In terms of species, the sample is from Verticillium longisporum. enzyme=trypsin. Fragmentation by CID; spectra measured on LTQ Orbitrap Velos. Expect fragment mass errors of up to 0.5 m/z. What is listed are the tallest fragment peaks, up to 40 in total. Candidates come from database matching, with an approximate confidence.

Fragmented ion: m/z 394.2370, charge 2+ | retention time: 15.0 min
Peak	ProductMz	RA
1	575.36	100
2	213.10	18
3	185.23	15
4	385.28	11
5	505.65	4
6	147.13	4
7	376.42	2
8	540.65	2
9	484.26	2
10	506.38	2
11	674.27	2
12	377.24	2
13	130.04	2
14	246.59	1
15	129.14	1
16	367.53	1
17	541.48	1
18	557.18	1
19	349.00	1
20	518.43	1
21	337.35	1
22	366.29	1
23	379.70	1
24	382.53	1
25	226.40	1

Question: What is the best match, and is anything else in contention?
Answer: LVGSANVK, firm, 99%

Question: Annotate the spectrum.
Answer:
* 147.13 = y1
* 185.23 = a2
* 213.10 = b2
* 385.28 = p-H2O²⁺
* 575.36 = y6

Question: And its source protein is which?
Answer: pectate lyase (BN1708_010179, A0A0G4KP39), residues 337 to 344; it is shared, with other genes numbering 4.

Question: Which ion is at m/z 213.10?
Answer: You are looking at b2 at m/z 213.10, which corresponds to the first 2 residues (LV), charge 1+.

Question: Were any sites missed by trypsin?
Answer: There are none.